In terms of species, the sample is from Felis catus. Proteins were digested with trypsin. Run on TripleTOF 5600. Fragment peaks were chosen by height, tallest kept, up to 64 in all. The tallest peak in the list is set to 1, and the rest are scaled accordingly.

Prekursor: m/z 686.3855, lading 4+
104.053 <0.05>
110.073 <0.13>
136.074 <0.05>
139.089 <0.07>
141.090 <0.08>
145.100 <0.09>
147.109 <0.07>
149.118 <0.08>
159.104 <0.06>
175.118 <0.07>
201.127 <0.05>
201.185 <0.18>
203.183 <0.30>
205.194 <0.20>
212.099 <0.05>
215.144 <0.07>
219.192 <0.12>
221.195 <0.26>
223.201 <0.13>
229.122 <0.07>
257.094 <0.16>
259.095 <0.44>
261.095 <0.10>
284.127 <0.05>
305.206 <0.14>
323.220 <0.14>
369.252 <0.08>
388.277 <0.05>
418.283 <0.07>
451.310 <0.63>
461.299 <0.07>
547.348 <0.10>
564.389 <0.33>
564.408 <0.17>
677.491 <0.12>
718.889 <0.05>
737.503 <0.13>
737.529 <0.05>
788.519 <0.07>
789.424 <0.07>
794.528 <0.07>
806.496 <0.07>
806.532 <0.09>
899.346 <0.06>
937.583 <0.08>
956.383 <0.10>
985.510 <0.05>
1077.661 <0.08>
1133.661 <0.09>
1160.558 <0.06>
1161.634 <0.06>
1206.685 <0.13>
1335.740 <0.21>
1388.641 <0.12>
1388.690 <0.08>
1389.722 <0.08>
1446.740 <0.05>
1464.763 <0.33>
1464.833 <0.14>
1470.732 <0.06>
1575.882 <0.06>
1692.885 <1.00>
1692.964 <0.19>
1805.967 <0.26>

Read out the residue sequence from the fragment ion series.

The precursor appears at m/z 686.3855 with charge 4+; its neutral mass is 2741.513 Da.

Take water plus a proton (19.018) as the start and read the y series from the C-terminus:
y1 451.310: +432.292 = K(+304.21)
y2 564.408: +113.098 = L/I
y3 677.491: +113.083 = L/I
y4 806.532: +129.041 = E
y5 937.583: +131.051 = M
Last y ion to whole peptide (MH+): 1804.94 = a gap that this step does not resolve

b series, reading in from the N-terminus, initial value a proton (1.007):
b1 737.503: +736.496 = K(+304.21) with the terminal +304.21
b2 794.528: +57.025 = G
b ion 1077.661: +283.133 = possibly P + W
b ion 1206.685: +129.024 = E
b ion 1335.740: +129.055 = E
b ion 1464.763: +129.023 = E
b ion 1692.885: +228.122 = possibly D + L/I, or E + V
b ion 1805.967: +113.082 = L/I

Partial sequence: [iTRAQ8plex]-K[iTRAQ8plex]G(283.133 Da)EEE(228.122 Da)LMELLK[iTRAQ8plex]. L stands for leucine or isoleucine, which have the same mass.

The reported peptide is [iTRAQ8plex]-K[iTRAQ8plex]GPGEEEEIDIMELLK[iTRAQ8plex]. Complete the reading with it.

283.133 Da is PGE, whose residues add up to 283.117.
228.122 Da is ID, whose residues add up to 228.111.
Peptide mass: 2741.529 Da (calculated).

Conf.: almost certain
Explained peaks: y1 = 451.310, y2 = 564.408, y3 = 677.491, y4 = 806.532, y5 = 937.583, b1 = 737.503, b2 = 794.528, b5 = 1077.661, b6 = 1206.685, b7 = 1335.740, b8 = 1464.763, b9++ = 789.424, b10 = 1692.885, b11 = 1805.967, y4-H2O = 788.519, b8-H2O = 1446.740, immonium M = 104.053